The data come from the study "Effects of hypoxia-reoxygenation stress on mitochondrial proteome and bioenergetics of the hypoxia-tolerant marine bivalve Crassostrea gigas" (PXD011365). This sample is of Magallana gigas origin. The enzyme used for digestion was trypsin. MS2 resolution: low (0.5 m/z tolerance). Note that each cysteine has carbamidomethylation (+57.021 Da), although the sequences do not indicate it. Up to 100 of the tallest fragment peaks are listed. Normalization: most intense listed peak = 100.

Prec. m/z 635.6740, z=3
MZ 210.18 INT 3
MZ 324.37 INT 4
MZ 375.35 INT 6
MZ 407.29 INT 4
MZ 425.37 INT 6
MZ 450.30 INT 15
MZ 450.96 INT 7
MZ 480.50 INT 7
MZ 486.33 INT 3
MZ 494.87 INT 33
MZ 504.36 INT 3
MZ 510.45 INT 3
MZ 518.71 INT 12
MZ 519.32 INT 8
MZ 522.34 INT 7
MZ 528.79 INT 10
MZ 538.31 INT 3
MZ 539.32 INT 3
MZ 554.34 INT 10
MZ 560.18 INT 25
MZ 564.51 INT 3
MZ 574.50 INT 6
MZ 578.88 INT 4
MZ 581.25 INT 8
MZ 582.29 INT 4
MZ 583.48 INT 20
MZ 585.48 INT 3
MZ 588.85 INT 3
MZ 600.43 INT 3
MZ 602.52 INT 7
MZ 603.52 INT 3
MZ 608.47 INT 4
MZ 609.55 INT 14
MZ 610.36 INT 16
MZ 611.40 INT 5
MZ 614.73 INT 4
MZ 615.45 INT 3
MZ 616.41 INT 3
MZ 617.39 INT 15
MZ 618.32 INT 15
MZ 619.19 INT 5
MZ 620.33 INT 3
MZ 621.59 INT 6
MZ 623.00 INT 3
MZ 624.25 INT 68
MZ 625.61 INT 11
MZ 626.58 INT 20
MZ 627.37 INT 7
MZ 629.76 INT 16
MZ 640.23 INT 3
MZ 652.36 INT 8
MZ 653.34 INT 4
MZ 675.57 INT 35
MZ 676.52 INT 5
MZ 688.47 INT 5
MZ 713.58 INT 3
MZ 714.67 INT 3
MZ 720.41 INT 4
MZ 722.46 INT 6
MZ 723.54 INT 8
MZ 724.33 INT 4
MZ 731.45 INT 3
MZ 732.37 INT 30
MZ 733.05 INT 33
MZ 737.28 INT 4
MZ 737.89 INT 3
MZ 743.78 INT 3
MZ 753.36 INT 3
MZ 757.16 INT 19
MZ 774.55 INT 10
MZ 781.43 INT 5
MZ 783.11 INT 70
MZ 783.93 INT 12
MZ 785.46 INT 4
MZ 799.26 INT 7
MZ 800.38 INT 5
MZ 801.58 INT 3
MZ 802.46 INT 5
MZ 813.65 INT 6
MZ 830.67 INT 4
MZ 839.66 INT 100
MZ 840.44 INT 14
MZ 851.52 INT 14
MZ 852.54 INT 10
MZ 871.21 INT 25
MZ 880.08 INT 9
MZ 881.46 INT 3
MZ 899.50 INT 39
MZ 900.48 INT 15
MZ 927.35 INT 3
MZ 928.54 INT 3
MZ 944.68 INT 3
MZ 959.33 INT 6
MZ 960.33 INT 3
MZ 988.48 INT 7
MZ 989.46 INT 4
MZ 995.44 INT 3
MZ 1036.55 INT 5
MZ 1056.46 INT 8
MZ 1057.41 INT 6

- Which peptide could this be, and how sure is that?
  QVLTNAIEHPANLELDK
Assignment confidence: 0.99

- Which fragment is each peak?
  y3+ 375.35
y8++ 450.30
b9-H2O++ 494.87
y4+ 504.36
y9++ 518.71
y15+++ 560.18
y10++ 583.48
b6-NH3+ 610.36
b6-NH3+ iso1 611.40
y5+ 617.39
parent-H2O+++ 629.76
y12++ 675.57
y13-H2O++ or b7-NH3+ 723.54
y6+ 731.45
y13++ 732.37
b14-H2O++ 757.16
y14++ 783.11
y7+ 802.46
y15++ 839.66
b8-H2O+ 851.52
b8-H2O+ iso1 852.54
b16-H2O++ 871.21
b16++ or y16-H2O++ 880.08
y8+ 899.50
y8+ iso1 900.48
y9+ 1036.55

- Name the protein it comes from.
  Mitochondria-eating protein (A0A8W8KW81), residues 616 to 632; it is shared, with other genes numbering 3.